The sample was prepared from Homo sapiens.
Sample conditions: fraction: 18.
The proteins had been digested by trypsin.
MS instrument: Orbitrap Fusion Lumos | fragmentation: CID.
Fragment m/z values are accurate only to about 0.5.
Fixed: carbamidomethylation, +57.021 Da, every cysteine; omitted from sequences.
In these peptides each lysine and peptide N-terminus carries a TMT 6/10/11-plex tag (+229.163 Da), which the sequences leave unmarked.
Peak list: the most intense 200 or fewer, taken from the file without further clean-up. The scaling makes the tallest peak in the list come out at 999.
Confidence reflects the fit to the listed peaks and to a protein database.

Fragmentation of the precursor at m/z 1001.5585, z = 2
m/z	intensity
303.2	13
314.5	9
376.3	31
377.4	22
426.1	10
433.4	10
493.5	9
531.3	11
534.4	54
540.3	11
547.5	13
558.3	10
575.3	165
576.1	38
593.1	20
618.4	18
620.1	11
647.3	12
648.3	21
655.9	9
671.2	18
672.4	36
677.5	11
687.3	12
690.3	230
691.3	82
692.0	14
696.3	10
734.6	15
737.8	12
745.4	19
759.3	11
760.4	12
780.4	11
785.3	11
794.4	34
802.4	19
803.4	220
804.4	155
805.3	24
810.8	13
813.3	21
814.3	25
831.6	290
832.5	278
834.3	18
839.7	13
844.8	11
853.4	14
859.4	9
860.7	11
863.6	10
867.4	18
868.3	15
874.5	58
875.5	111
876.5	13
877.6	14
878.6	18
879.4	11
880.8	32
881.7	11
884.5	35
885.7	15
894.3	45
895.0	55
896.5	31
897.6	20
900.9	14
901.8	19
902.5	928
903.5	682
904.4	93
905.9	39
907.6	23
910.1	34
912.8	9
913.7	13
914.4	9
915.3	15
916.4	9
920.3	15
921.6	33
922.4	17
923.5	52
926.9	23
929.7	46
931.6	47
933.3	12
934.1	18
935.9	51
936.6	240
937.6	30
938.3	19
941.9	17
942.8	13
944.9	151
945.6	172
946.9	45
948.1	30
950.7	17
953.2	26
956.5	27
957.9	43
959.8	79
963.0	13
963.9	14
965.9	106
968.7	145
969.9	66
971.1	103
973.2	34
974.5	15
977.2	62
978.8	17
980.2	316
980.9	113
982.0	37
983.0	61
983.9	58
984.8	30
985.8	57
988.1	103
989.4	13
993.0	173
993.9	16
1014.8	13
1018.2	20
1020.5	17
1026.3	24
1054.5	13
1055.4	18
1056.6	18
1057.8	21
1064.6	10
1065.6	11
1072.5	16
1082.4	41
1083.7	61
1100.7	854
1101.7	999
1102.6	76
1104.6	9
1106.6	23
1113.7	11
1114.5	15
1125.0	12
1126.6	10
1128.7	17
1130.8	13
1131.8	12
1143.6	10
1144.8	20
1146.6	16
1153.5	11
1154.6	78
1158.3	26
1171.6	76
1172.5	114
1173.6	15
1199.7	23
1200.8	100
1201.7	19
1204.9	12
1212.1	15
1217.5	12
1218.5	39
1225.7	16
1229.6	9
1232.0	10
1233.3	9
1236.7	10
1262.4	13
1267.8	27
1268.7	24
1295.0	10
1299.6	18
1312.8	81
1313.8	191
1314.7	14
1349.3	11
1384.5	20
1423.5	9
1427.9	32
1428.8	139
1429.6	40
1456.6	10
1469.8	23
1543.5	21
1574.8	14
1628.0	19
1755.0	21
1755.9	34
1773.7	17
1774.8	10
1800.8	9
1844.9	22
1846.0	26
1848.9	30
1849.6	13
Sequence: TEDDLVPTAPSLGTK, secure
Formula: C82[13C]8H150N18[15N]2O30
Calculated mass: 2001.1036 Da
Precursor error: -0.6 ppm
Bonds covered: 7 of 14
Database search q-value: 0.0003
Source protein: Dual adapter for phosphotyrosine and 3-phosphotyrosine and 3-phosphoinositide (DAPP1, Q9UN19)
Position in protein: 153-167
Protein's organism: Homo sapiens
Peak assignments:
  376.3 y1
  534.4 y3
  575.3 b3
  576.1 b3 M+1
  672.4 b4-18
  690.3 b4
  691.3 b4 M+1
  803.4 b5
  831.6 y6
  874.5 a6
  902.5 b6 or y7
  1100.7 y9
  1171.6 b9
  1199.7 y10
  1312.8 y11
  1427.9 y12